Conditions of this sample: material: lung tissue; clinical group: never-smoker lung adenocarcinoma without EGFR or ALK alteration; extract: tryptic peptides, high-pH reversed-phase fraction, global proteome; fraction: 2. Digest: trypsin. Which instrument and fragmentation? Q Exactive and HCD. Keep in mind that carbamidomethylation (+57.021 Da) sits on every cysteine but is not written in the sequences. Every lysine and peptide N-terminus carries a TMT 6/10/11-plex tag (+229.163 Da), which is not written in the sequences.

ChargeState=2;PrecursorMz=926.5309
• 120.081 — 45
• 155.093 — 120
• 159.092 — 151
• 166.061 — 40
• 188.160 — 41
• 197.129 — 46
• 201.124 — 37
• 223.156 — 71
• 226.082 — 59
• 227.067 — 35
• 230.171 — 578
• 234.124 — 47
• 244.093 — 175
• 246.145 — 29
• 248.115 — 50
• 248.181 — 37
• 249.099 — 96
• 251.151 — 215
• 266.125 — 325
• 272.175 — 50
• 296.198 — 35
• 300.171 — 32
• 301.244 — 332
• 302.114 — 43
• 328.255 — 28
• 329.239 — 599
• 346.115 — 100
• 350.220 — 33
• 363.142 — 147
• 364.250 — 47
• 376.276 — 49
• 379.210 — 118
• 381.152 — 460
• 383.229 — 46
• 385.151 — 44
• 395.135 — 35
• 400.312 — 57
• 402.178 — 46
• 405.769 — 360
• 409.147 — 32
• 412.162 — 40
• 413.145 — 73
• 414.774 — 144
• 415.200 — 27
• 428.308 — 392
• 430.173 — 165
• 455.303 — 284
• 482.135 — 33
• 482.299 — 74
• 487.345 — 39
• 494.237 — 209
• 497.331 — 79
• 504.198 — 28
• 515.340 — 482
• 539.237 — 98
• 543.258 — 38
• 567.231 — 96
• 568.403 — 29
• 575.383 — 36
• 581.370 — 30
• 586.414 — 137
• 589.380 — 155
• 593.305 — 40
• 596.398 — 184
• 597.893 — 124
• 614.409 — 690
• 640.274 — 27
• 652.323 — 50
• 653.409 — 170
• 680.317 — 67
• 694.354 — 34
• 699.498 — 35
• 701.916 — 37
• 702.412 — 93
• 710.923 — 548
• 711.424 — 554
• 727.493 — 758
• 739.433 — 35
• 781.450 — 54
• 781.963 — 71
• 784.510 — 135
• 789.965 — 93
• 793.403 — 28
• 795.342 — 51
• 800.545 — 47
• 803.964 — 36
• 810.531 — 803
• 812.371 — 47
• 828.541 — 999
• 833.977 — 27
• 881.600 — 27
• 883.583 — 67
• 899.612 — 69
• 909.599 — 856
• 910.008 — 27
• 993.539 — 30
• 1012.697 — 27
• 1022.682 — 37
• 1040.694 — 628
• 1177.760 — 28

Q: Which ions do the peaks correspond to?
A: 246.145: y2+ +LN, 812.371: y6+, 329.239: b1+ +V, 428.308: b2+ +V, 515.340: b3+ +S, 614.409: b4+ +V, 727.493: b5+ +L, 828.541: b6+ +T, 1040.694: b8+ +VL, 1177.760: b9+ +H, 589.380: b9++, 653.409: b10++ +Q, 710.923: b11++ +D, 803.964: b12++ +W, 415.200: y3-NH3+, 795.342: y6-NH3+, 497.331: b3-H2O+, 596.398: b4-H2O+, 810.531: b6-H2O+, 909.599: b7-H2O+, 1022.682: b8-H2O+, 701.916: b11-H2O++, 702.412: b11-NH3++, 301.244: a1+, 400.312: a2+, 487.345: a3+, 586.414: a4+, 699.498: a5+, 800.545: a6+, 1012.697: a8+, 201.124: internal-TV, 223.156: internal-LH-CO, 244.093: internal-QD, 251.151: internal-LH, 266.125: internal-HQ, 272.175: internal-WL-CO, 300.171: internal-WL, 302.114: internal-DW, 350.220: internal-VLH, 379.210: internal-LHQ, 381.152: internal-HQD, 430.173: internal-QDW, 494.237: internal-LHQD, 543.258: internal-QDWL, 567.231: internal-HQDW, 159.092: W immonium, 230.171: tag ion, 711.424: b11++ isotope

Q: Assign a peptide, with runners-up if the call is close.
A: VVSVLTVLHQDWLN (0.99)